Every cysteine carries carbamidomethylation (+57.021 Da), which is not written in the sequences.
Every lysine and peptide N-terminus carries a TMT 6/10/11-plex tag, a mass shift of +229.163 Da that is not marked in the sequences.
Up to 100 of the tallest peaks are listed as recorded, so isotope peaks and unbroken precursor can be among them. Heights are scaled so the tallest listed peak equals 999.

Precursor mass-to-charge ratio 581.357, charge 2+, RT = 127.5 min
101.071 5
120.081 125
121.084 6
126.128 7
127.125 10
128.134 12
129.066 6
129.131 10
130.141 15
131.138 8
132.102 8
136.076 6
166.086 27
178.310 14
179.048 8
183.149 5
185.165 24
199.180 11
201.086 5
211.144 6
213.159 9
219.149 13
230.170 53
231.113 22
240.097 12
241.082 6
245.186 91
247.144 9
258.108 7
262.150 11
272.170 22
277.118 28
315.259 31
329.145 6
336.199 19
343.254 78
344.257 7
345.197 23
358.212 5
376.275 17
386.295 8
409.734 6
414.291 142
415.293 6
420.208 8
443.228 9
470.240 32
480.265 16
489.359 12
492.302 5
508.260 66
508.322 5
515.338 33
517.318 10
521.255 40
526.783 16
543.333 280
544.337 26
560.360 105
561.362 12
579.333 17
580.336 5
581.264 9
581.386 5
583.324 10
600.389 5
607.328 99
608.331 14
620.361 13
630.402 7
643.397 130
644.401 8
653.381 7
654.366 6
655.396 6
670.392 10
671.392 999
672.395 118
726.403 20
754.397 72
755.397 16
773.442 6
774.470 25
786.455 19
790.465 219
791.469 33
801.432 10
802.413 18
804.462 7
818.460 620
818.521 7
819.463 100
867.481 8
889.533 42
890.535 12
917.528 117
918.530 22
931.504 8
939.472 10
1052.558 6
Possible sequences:
#1 LAEQFVLL (confidence 0.99)
Chemical formula: C53[13C]4H93N10[15N]O14 | Calculated mass: 1160.7008 Da | Bonds covered: 7 of 7 | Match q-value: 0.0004 | Protein: Anterior gradient protein 2 homolog (Agr2, O88312) | Precursor neutral mass: 1160.699 Da
Peak identities: 101.071 [Q immonium] | 120.081 [F immonium] | 121.084 [F immonium 13C] | 126.128 [reporter] | 127.125 [reporter] | 128.134 [reporter] | 129.131 [reporter] | 130.141 [reporter] | 131.138 [reporter] | 132.102 [y1] | 185.165 [VL-CO internal] | 201.086 [AE internal] | 213.159 [VL internal] | 219.149 [FV-CO internal] | 230.170 [cleaved tag] | 240.097 [EQ-H2O internal] | 245.186 [y2] | 247.144 [FV internal] | 258.108 [EQ internal] | 315.259 [a1] | 329.145 [AEQ internal] | 343.254 [b1] | 344.257 [b1 13C] | 386.295 [a2] | 414.291 [b2] | 415.293 [b2 13C] | 515.338 [a3] | 543.333 [b3] | 544.337 [b3 13C] | 643.397 [a4] | 644.401 [a4 13C] | 653.381 [b4-H2O] | 654.366 [b4-NH3] | 671.392 [b4] | 672.395 [b4 13C] | 790.465 [a5] | 791.469 [a5 13C] | 801.432 [b5-NH3] | 818.460 [b5] | 819.463 [b5 13C] | 889.533 [a6] | 890.535 [a6 13C] | 917.528 [b6] | 918.530 [b6 13C]

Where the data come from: Sample organism: Mus musculus. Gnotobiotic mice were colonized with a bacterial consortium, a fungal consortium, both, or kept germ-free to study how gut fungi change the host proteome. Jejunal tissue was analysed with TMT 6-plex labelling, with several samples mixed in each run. Enzyme used for proteolysis: trypsin. Acquisition details: instrument Orbitrap Fusion Lumos, fragmentation HCD.